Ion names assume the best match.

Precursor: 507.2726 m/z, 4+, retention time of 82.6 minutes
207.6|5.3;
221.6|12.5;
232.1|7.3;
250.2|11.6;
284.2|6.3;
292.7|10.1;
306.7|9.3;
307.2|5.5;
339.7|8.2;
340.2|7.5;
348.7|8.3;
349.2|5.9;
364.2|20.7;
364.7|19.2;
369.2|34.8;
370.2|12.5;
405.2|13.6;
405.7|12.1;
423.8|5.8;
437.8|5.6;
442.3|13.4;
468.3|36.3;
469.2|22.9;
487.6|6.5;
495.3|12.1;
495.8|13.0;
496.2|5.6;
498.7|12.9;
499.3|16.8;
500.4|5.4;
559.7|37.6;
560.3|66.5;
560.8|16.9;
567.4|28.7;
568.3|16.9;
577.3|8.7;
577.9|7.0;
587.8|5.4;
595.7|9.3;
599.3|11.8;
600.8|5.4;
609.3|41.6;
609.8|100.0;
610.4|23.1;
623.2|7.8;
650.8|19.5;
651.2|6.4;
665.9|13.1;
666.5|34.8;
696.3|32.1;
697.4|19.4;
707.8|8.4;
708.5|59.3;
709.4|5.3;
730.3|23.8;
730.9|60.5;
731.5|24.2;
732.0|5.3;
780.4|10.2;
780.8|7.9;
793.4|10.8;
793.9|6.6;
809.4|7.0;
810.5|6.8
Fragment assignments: {"232.1": "y2", "369.2": "y3", "468.3": "y4", "567.4": "y5", "284.2": "y5++", "696.3": "y6", "348.7": "y6++", "809.4": "y7", "405.2": "y7++", "577.3": "y10++", "707.8": "y12++", "442.3": "b1", "221.6": "b1++", "499.3": "b2", "250.2": "b2++", "306.7": "b3++", "364.2": "b4++", "437.8": "b5++", "495.3": "b6++", "560.3": "b7++", "609.8": "b8++", "665.9": "b9++", "730.3": "b10++", "780.4": "b11++", "370.2": "y3 isotope", "500.4": "b2 isotope"}
Proposed sequence: [TMTpro]-HGLDFDEVIEVVHGR
ID confidence: high
Chemical formula: C84[13C]7H141N23[15N]2O27 | Calculated mass: 2025.0604 Da | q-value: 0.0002 | Protein: Phosphatase YfbT (KY5_2413c, A0A291Q6T2) | Species: Streptomyces formicae | Measured neutral mass: 2025.061 Da | Order not shown by the fragments: G14-R15

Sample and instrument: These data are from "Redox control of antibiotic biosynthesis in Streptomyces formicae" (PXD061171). The sample material stems from Streptomyces formicae. The sample: material: whole-cell biomass; medium: SFM agar; time: 5 days growth. The protease here was trypsin. Data were collected with CID fragmentation on Orbitrap Eclipse. MS2 resolution: low (0.5 m/z tolerance).